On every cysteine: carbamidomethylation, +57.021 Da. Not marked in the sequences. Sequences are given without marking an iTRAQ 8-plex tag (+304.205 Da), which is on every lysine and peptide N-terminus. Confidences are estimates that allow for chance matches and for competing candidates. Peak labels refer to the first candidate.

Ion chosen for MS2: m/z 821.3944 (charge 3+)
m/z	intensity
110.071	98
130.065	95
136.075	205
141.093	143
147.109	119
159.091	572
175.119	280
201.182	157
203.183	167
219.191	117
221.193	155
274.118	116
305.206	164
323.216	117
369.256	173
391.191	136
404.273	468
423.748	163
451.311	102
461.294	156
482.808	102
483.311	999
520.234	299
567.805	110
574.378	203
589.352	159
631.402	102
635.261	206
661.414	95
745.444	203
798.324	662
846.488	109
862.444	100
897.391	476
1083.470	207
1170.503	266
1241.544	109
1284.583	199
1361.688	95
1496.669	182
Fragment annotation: y(1) at 175.119, y(3) at 391.191, y(4) at 520.234, y(5) at 635.261, y(6) at 798.324, y(7) at 897.391, y(8) at 1083.470, y(9) at 1170.503, y(10) at 1241.544, b(2) at 461.294, b(3) at 574.378, b(4) at 631.402, b(5) at 745.444, b(6) at 846.488, b(12)-H2O at 1361.688, int. SW at 274.118, Y immonium at 136.075, W immonium at 159.091
Assignment: VGLGNTSNSSASWVYDESER
Reliability: confident
PTMs: only the fixed ones; Mass error: -2.0 ppm; Matched intensity: 51%; Bond coverage: 14 of 19; Precursor neutral mass: 2461.161 Da

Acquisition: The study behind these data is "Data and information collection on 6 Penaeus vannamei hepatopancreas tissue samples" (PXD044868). Sample species: Penaeus vannamei. Experimental condition: material: hepatopancreas; treatment: white spot syndrome virus infection; time: 12 h post infection. The sample was digested using trypsin. Instrument = Q Exactive HF.